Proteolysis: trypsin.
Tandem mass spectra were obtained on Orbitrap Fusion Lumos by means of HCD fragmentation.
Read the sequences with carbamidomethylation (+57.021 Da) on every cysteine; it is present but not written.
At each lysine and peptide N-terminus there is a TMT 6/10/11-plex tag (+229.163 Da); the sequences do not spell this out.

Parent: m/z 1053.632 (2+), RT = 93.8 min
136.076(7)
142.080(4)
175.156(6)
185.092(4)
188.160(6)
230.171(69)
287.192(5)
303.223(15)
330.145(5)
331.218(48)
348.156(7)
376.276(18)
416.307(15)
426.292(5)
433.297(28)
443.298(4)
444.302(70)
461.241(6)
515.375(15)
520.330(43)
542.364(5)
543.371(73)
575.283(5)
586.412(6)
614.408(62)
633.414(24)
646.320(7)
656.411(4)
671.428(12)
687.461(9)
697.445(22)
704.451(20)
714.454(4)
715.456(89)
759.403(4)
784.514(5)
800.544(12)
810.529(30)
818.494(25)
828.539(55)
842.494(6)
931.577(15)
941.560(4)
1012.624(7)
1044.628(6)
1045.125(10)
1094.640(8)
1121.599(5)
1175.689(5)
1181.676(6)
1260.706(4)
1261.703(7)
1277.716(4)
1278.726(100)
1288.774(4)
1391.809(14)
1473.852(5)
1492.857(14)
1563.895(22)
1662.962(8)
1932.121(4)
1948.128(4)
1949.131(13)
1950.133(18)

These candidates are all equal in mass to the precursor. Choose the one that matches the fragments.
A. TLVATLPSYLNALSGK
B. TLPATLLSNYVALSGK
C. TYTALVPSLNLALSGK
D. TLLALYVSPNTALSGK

A fits best. b and y ions with a match: 24 for A, 9 for B, 10 for C and 9 for D.

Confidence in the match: confident
Peak identities:
136.076  Y immonium
185.092  internal-PS
230.171  intact tag
303.223  a1
330.145  internal-PSY-H2O
331.218  b1
348.156  internal-PSY
376.276  y1
416.307  a2
426.292  b2-H2O
433.297  y2
444.302  b2
461.241  internal-LPSY
515.375  a3
520.330  y3
543.371  b3
575.283  internal-PSYLN
586.412  a4
614.408  b4
633.414  y4
646.320  internal-PSYLNA
687.461  a5
697.445  b5-H2O
704.451  y5
715.456  b5
800.544  a6
810.529  b6-H2O
818.494  y6
828.539  b6
931.577  y7
1012.624  b8
1044.628  precursor-H2O++
1045.125  precursor-NH3++
1094.640  y8
1175.689  b9
1181.676  y9
1260.706  y10-H2O
1261.703  y10-NH3
1278.726  y10
1288.774  b10
1391.809  y11
1473.852  b12
1492.857  y12
1563.895  y13
1662.962  y14